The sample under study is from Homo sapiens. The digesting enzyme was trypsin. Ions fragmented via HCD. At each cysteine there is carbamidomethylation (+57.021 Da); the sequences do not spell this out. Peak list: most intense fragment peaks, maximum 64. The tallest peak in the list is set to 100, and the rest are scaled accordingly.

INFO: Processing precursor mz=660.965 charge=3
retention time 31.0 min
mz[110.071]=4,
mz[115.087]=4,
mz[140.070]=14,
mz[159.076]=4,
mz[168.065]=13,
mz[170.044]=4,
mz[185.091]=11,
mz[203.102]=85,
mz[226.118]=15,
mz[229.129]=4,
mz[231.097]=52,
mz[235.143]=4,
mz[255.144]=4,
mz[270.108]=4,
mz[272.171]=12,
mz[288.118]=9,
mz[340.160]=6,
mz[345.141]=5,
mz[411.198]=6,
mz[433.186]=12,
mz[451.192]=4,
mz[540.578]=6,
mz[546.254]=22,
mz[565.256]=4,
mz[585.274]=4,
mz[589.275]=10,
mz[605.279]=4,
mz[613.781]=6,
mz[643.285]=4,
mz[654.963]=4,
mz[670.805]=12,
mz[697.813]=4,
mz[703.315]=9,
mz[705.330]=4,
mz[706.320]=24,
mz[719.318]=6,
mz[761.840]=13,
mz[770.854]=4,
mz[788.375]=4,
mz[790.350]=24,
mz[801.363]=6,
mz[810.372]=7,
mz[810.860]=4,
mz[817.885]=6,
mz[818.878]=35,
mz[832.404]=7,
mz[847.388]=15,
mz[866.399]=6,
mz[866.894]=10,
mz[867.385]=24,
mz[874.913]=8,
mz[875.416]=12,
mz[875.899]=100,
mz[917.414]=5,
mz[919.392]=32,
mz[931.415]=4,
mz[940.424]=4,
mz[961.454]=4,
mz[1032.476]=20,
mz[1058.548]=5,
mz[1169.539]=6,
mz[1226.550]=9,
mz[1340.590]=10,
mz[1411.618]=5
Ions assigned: 272.171 (y2 +PR); 703.315 (y6); 790.350 (y7 +S); 919.392 (y8 +E); 1032.476 (y9 +I); 1169.539 (y10 +H); 585.274 (y10++); 1226.550 (y11 +G); 613.781 (y11++); 1340.590 (y12 +N); 670.805 (y12++); 706.320 (y13++ +A); 818.878 (y15++ +PQ); 847.388 (y16++ +G); 875.899 (y17++ +G); 940.424 (y18++ +E); 231.097 (b2 +TE); 288.118 (b3 +G); 345.141 (b4 +G); 255.144 (y2-NH3); 451.192 (y8-H2O++); 697.813 (y13-NH3++); 761.840 (y14-NH3++); 810.372 (y15-NH3++); 866.894 (y17-H2O++); 867.385 (y17-NH3++); 270.108 (b3-H2O); 203.102 (a2); 654.963 (parent-H2O+++); 226.118 (int. PQ); 340.160 (int. GGPQ); 411.198 (int. PQAN); 605.279 (int. PQANGH); 110.071 (imm. H)
Peptide call: TEGGPQANGHIESN[Deamidated]GVCPR
Assignment confidence: 99%
Runners-up: none close
Calculated mass: 1979.8756 Da
Share of listed intensity explained: 74%
Cleavages seen: 13 of 18
Source protein: Leucine-rich repeats and immunoglobulin-like domains protein 1 (LRIG1, Q96JA1)
Protein's organism: Homo sapiens
Observed mass: 1979.873 Da